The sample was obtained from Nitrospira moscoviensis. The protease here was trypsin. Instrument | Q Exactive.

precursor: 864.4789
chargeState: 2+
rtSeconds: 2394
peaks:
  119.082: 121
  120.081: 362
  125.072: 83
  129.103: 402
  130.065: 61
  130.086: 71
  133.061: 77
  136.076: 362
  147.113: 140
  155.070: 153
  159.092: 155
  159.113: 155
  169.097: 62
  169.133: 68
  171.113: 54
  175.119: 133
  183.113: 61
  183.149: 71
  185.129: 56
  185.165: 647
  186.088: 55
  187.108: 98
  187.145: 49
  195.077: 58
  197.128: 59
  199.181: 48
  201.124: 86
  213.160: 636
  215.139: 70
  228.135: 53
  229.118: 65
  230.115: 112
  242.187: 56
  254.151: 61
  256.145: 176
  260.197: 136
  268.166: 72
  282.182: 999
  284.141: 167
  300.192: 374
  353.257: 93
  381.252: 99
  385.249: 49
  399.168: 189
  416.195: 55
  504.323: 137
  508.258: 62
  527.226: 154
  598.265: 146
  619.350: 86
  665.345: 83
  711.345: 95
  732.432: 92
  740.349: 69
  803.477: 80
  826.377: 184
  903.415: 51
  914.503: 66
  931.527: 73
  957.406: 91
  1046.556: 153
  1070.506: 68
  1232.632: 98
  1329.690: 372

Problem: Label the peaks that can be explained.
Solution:
147.113 → y1 +K
260.197 → y2 +L
504.323 → y4 +ML
619.350 → y5 +D
732.432 → y6 +L
803.477 → y7 +A
931.527 → y8 +Q
1046.556 → y9 +D
1232.632 → y10 +W
1329.690 → y11 +P
665.345 → y11++
213.160 → b2 +LV
300.192 → b3 +S
129.103 → y1-H2O
130.086 → y1-NH3
242.187 → y2-H2O
914.503 → y8-NH3
282.182 → b3-H2O
381.252 → b4-H2O
185.165 → a2
159.113 → int VS-CO
169.097 → int VS-H2O
169.133 → int VP-CO
185.129 → int AL
187.108 → int VS
197.128 → int VP
201.124 → int LD-CO
229.118 → int LD
256.145 → int PW-CO
284.141 → int PW
399.168 → int PWD
527.226 → int PWDQ
598.265 → int PWDQA
711.345 → int PWDQAL
159.092 → imm W

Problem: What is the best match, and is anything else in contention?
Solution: LVSVPWDQALDMLLK
Probability correct: 0.99

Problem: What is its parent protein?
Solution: Putative Type IV pili biogenesis protein PilQ (NITMOv2_1246, A0A0K2G9X9), residues 276 to 290.

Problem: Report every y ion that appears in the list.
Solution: y1, y2, y4, y5, y6, y7, y8, y9, y10 and y11.

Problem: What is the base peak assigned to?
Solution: For m/z 282.182, the assignment is b3-H2O: the first 3 residues (LVS), charge 1+ after loss of water.